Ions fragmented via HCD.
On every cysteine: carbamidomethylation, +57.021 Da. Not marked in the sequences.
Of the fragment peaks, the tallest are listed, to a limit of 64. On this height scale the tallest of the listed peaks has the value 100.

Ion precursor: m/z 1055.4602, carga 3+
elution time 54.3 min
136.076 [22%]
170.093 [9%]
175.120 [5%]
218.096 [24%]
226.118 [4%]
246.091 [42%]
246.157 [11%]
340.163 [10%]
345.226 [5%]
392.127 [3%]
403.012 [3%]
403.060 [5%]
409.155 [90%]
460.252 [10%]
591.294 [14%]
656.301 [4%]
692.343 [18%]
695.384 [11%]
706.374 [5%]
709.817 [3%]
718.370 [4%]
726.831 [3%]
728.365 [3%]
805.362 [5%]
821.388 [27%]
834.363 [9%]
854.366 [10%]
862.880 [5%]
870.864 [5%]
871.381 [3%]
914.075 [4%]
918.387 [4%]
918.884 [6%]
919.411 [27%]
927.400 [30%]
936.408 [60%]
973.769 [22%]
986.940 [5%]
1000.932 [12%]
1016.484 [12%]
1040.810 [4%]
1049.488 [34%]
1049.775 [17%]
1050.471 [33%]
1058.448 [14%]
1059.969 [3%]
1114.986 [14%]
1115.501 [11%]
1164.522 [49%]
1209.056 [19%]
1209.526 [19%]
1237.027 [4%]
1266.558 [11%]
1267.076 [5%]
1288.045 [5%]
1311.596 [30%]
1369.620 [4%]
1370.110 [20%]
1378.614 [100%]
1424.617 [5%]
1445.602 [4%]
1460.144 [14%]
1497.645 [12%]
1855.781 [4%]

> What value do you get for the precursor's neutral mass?
Computed: 3163.359 Da. Method: (m/z − 1.00728) × 3.

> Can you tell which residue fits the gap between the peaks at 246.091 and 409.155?
It works out to 163.064, which fits tyrosine (Y) (residue mass 163.063).

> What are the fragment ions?
175.12 is y1 +R | 246.16 is y2 +A | 345.23 is y3 +V | 460.25 is y4 +D | 591.29 is y5 +M | 692.34 is y6 +T | 821.39 is y7 +E | 936.41 is y8 +D | 1049.49 is y9 +L | 1164.52 is y10 +D | 1311.60 is y11 +F | 656.30 is y11^2 | 1497.65 is y13 +GE | 1855.78 is y16 +DQD | 1378.61 is y24^2 | 919.41 is y24^3 | 1460.14 is y25^2 +Y | 973.77 is y25^3 | 246.09 is b2 +NM | 409.16 is b3 +Y | 1424.62 is b12 | 834.36 is b14^2 +QD | 862.88 is b15^2 +G | 927.40 is b16^2 +E | 1000.93 is b17^2 +F | 1058.45 is b18^2 +D | 1114.99 is b19^2 +L | 1237.03 is b21^2 +DE | 1369.62 is y24-18^2 | 1370.11 is y24-17^2 | 392.13 is b3-17 | 854.37 is b15-17^2 | 918.88 is b16-17^2 | 218.10 is a2 | 1049.78 is parent-17^3 | 226.12 is internal PQ | 340.16 is internal PQN | 136.08 is imm. Y

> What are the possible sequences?
NMYPQNPDHVLDQDGEFDLDETMDVAR, firm